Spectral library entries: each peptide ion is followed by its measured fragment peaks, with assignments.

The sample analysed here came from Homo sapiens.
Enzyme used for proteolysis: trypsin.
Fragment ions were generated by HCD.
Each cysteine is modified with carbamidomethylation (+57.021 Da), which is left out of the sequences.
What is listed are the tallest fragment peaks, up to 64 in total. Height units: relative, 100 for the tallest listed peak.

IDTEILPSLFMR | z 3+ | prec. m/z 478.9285
120.081;34 [Imm-F], 129.103;12, 130.066;3, 130.087;4, 131.070;4, 133.087;9, 136.076;4, 147.113;3
157.098;5 [internal PS-CO], 159.092;13, 166.087;9, 167.082;4 [internal PS-H2O], 175.097;4, 175.120;18 [y1], 183.113;4, 185.093;9 [internal PS]
199.073;4 [internal DT-H2O], 199.182;4 [internal IL-CO], 201.124;12 [a2], 215.140;3 [internal EI-CO], 217.082;4 [internal DT], 219.150;4, 227.177;3 [internal IL], 229.119;18 [b2]
230.115;10, 231.098;28 [internal TE], 243.135;9 [internal EI], 306.160;4 [y2], 312.156;9 [b3-H2O], 315.143;4, 328.115;13 [internal DTE-H2O], 330.168;10 [b3]
335.142;5, 344.184;21 [internal TEI], 346.126;25 [internal DTE], 375.703;24 [y6²⁺], 377.183;5, 413.208;4, 423.835;4, 426.302;4
431.213;4 [a4], 435.960;5, 441.197;23 [b4-H2O], 443.322;5, 453.229;27 [y3], 454.974;21, 459.209;33 [b4], 464.970;4
465.959;5, 495.836;31, 496.835;35, 544.309;4 [y9-H2O²⁺], 554.282;15 [b5-H2O], 566.312;26 [y4], 572.296;12 [b5], 587.288;4
653.345;68 [y5], 663.332;5, 687.370;4, 701.456;8, 732.388;31 [y6-H2O], 750.397;100 [y6], 845.471;4 [y7-H2O], 863.486;4 [y7]
Chance of being right: 99%

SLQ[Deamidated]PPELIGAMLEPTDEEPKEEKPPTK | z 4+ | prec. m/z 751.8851
173.129;39 [a2], 199.107;3 [internal PT], 201.124;28 [b2], 215.140;3 [internal LQ[Deamidated]-CO], 217.137;4 [internal ML-CO], 226.155;3 [internal PK], 227.103;6 [internal Q[Deamidated]P], 243.135;7 [internal LQ[Deamidated]]
245.132;3 [internal ML], 260.107;3 [internal GAM], 314.134;3 [internal PTD], 314.172;4, 324.156;7 [internal Q[Deamidated]PP], 330.167;9 [b3], 340.188;6 [internal LQ[Deamidated]P], 345.216;3 [y3]
435.188;3, 437.241;8 [internal LQ[Deamidated]PP], 442.267;28 [y4], 443.179;3 [internal EPTD], 468.756;3, 527.303;8 [y9²⁺], 542.275;14 [y14³⁺], 548.274;4
550.325;10 [internal PPELI], 570.366;4 [y5], 572.220;7 [internal PTDEE], 607.346;3 [internal PPELIG], 612.334;4 [internal PKEEK], 653.314;4 [b6], 656.345;5 [y11²⁺], 678.384;8
699.406;3 [y6], 713.859;4 [y12²⁺], 748.398;3, 748.862;4, 764.384;5 [y13²⁺], 765.405;4, 766.401;16 [b7], 803.905;9 [y14-H2O²⁺]
807.434;5, 809.425;11, 812.909;100 [y14²⁺], 828.442;4 [y7], 859.419;3, 868.425;20 [y15-H2O²⁺], 877.431;22 [y15²⁺], 879.484;5 [b8]
886.455;4, 892.457;30 [y24³⁺], 922.508;6, 933.973;20 [y16²⁺], 936.503;5 [b9], 938.468;4, 999.498;9 [y17²⁺], 1007.546;14 [b10]
1035.521;4, 1051.552;9, 1053.594;16 [y9], 1063.523;16 [y19²⁺], 1120.573;5 [b11-H2O], 1138.587;9 [b11], 1183.553;6, 1624.805;5 [y14]
Chance of being right: 99%